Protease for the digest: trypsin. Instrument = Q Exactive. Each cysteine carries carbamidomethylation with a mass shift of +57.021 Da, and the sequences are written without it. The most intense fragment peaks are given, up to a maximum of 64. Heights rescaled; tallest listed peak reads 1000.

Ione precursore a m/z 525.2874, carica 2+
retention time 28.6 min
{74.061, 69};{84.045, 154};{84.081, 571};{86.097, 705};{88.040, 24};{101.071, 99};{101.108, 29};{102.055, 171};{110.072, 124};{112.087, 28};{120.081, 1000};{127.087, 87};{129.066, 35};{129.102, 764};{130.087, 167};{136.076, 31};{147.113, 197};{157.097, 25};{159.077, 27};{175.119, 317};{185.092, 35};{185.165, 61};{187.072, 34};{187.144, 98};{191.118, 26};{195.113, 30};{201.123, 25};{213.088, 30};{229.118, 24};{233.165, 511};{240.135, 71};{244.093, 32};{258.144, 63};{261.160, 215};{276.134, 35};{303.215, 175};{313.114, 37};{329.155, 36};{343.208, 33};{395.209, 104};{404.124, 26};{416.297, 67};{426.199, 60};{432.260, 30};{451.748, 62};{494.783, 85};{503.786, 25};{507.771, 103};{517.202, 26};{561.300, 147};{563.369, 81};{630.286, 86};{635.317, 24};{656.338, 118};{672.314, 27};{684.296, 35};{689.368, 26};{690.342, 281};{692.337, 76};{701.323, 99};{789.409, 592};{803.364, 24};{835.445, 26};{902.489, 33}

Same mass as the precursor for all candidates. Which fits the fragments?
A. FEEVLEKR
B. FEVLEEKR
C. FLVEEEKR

Option C.

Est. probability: 0.99
Peaks accounted for: 120.081 (immonium F), 86.097 (immonium L/I), 789.409 (y(6)), 84.081 (immonium K-NH3), 233.165 (a(2)), 175.119 (y(1)), 690.342 (y(5)), 261.160 (b(2)), 303.215 (y(2)), 102.055 (immonium E), 84.045 (immonium E-H2O), 561.300 (y(4)), 395.209 (y(6)²⁺), 240.135 (internal EK-H2O), 258.144 (internal EK), 451.748 (y(7)²⁺), 902.489 (y(7)), 432.260 (y(3)), 101.108 (immonium K), 112.087 (immonium R-NH3), 201.123 (internal VE-CO), 229.118 (internal VE)